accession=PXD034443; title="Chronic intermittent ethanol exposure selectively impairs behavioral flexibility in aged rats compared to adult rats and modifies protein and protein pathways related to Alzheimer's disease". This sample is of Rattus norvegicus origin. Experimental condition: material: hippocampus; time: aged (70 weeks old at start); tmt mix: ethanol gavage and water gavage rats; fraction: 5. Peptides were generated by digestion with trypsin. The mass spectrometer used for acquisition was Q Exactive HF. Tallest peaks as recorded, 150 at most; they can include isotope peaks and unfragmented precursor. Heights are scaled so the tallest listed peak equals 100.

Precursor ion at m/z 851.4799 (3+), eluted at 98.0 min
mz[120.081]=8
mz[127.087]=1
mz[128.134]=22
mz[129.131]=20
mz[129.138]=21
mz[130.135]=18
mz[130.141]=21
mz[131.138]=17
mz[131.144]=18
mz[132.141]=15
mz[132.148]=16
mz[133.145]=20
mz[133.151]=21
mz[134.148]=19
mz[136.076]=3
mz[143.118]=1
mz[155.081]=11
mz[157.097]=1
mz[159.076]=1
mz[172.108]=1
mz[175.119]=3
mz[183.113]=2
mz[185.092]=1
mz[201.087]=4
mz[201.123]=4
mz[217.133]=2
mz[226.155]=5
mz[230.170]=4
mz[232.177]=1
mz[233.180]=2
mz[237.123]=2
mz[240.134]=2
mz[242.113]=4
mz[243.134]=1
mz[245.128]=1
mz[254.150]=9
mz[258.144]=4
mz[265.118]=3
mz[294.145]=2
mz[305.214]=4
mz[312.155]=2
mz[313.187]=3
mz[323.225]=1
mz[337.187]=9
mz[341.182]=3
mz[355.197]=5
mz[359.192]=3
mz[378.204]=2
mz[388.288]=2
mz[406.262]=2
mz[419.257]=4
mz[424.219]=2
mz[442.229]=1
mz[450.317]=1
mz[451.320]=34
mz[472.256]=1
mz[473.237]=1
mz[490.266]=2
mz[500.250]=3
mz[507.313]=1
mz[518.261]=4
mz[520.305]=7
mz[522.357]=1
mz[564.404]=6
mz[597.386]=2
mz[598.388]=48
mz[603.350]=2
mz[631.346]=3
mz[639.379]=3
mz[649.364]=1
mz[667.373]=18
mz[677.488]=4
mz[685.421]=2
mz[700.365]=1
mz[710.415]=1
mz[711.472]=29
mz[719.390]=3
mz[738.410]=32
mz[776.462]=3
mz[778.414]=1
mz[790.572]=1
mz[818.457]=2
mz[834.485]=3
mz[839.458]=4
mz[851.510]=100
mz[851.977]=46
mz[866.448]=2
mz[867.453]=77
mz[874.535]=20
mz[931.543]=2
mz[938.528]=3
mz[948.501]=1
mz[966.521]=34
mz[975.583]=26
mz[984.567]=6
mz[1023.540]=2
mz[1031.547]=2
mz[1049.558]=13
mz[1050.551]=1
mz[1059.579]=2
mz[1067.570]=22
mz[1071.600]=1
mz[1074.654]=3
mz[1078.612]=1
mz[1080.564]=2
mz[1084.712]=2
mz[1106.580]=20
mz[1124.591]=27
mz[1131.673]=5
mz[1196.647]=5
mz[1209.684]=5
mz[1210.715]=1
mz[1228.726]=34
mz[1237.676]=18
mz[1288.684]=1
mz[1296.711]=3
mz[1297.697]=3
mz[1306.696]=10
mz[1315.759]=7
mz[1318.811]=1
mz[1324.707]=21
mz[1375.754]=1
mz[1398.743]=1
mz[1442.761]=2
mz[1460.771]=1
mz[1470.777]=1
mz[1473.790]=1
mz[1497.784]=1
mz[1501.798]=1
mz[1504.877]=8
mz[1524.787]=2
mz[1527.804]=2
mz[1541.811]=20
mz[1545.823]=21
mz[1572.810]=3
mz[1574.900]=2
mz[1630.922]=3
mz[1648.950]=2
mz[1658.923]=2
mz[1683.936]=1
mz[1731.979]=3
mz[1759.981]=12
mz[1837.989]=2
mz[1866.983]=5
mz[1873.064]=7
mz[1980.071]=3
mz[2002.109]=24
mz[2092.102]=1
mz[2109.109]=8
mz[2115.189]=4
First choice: [TMTpro]-NTFAEVTGLSPGVTYLFK[TMTpro]
Confidence in the match: 99%
Calculated monoisotopic mass: 2551.4183 Da | Error: -0.2 ppm | Intensity explained: 67% | Cleavages seen: 17 of 17 | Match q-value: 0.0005 | Organism: Rattus norvegicus | Precursor neutral mass: 2551.418 Da
What each peak is: 120.081 [imm(F)]; 127.087 [int. PG-28]; 128.134 [reporter]; 129.131 [reporter]; 129.138 [reporter]; 130.135 [reporter]; 130.141 [reporter]; 131.138 [reporter]; 131.144 [reporter]; 132.141 [reporter]; 132.148 [reporter]; 133.145 [reporter]; 133.151 [reporter]; 134.148 [reporter]; 136.076 [imm(Y)]; 155.081 [int. PG]; 157.097 [int. GV]; 159.076 [int. TG]; 183.113 [int. VT-18]; 185.092 [int. SP]; 201.087 [int. AE]; 201.123 [int. VT]; 237.123 [int. TY-28]; 240.134 [int. VTG-18]; 242.113 [int. SPG]; 254.150 [int. PGV]; 258.144 [int. VTG]; 265.118 [int. TY]; 305.214 [cleaved tag]; 341.182 [int. SPGV]; 355.197 [int. GLSP]; 359.192 [int. TGLS]; 378.204 [int. TYL]; 419.257 [b1]; 451.320 [y1]; 518.261 [int. PGVTY]; 520.305 [b2]; 598.388 [y2]; 631.346 [int. PGVTYL]; 639.379 [a3]; 649.364 [b3-18]; 667.373 [b3]; 710.415 [a4]; 711.472 [y3]; 738.410 [b4]; 834.485 [y13-18^2+]; 839.458 [a5]; 867.453 [b5]; 874.535 [y4]; 938.528 [a6]; 966.521 [b6]; 975.583 [y5]; 1049.558 [b7-18]; 1067.570 [b7]; 1074.654 [y6]; 1106.580 [b8-18]; 1124.591 [b8]; 1131.673 [y7]; 1209.684 [a9]; 1210.715 [y8-18]; 1228.726 [y8]; 1237.676 [b9]; 1296.711 [a10]; 1306.696 [b10-18]; 1315.759 [y9]; 1324.707 [b10]; 1460.771 [b12-18]
Probably co-isolated: [TMTpro]-TTPDVIFVFGFR, 2+, precursor 851.98. Ions: 175.119 [y1]; 507.313 [b2]; 719.390 [b4]; 818.457 [b5]; 931.543 [b6]; 984.567 [y8]; 1078.612 [b7]; 1196.647 [y10]; 1297.697 [y11]